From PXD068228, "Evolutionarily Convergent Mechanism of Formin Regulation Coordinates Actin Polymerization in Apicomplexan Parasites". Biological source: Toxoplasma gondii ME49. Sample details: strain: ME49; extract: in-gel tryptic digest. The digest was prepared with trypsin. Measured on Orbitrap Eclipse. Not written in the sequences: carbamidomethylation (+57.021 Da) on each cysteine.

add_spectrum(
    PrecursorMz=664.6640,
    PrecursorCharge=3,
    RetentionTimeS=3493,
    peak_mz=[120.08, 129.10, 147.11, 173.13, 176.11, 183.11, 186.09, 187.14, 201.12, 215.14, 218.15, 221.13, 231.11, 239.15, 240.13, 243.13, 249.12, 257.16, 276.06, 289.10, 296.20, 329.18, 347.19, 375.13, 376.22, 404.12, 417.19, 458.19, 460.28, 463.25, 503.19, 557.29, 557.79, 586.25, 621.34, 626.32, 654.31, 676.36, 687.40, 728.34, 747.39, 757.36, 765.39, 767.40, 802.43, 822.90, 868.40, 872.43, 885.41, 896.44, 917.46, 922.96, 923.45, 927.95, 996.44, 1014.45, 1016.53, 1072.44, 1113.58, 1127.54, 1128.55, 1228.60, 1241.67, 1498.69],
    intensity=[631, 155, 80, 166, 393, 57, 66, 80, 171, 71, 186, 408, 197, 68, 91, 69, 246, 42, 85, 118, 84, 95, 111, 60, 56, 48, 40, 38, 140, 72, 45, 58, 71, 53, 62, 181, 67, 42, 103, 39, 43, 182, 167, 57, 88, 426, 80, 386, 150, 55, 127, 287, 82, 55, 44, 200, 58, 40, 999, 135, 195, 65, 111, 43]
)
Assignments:
  147.11 y1 +K
  218.15 y2 +A
  347.19 y3 +E
  460.28 y4 +I
  687.40 y6 +NI
  802.43 y7 +D
  917.46 y8 +D
  1016.53 y9 +V
  1113.58 y10 +P
  557.29 y10 2+
  1241.67 y11 +K
  621.34 y11 2+
  765.39 y13 2+ +CQ
  822.90 y14 2+ +D
  872.43 y15 2+ +V
  922.96 y16 2+ +T
  249.12 b2 +FT
  923.45 b16 2+
  129.10 y1-H2O
  201.12 y2-NH3
  329.18 y3-H2O
  676.36 y12-H2O 2+
  231.11 b2-H2O
  221.13 a2
  215.14 internal IE-CO
  243.13 internal IE
  257.16 internal QK
  276.06 internal DC
  289.10 internal CQ
  375.13 internal VDC
  404.12 internal DCQ
  417.19 internal CQK
  458.19 internal DDNI
  503.19 internal VDCQ
  654.31 internal PVDDNI
  120.08 immonium F
Proposed sequence: FTVDCQKPVDDNIIEAK (0.99)
Modified residues: only the fixed ones; Molecular formula: C86H138N22O30S; Theoretical neutral mass: 1990.9670 Da; Matched intensity: 68%; Bond coverage: 14 of 16; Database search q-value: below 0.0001; Protein's organism: Toxoplasma gondii; Precursor neutral mass: 1990.970 Da
Likely also present: VTLEQMYSGATK, charge 2, m/z 664.33; its peaks: y4 376.22, y5 463.25, y6 626.32, y7 757.36, y8 885.41, y9 1014.45, y10 1127.54